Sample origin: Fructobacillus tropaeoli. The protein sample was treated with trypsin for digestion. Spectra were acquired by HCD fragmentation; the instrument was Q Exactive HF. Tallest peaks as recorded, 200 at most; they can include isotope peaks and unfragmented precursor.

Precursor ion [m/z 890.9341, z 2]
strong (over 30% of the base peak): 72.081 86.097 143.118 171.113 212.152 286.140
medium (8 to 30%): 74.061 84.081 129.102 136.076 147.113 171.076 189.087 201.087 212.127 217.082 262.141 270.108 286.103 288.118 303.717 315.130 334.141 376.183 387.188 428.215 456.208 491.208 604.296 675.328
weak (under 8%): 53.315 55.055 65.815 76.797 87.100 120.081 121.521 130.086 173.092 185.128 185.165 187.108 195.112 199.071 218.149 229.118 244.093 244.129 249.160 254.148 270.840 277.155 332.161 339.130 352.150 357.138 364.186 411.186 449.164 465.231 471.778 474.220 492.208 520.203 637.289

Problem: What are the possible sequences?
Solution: VADTSYLINEALDNDK
Match probability: 0.99

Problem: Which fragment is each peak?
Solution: 72.081 immonium V | 74.061 immonium T | 84.081 immonium K-17 | 86.097 immonium L/I | 87.100 immonium L/I isotope | 129.102 y1-18 | 130.086 y1-17 | 136.076 immonium Y | 143.118 a2 | 147.113 y1 | 171.076 internal TS-18 | 171.113 b2 | 173.092 internal EA-28 | 185.128 internal AL | 189.087 internal TS | 199.071 internal DT-18 | 201.087 internal EA | 217.082 internal DT | 229.118 internal LD | 244.093 internal NE | 244.129 y2-18 | 249.160 internal YL-28 | 262.141 y2 | 270.108 internal ADT-18 | 277.155 internal YL | 286.140 b3 | 288.118 internal ADT | 315.130 internal NEA | 334.141 internal TSY-18 | 352.150 internal TSY | 364.186 internal SYL | 376.183 y3 | 387.188 b4 | 428.215 internal INEA | 456.208 b5-18 | 474.220 b5 | 491.208 y4 | 492.208 y4 isotope | 604.296 y5 | 637.289 b6 | 675.328 y6

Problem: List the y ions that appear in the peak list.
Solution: y1, y2, y3, y4, y5 and y6.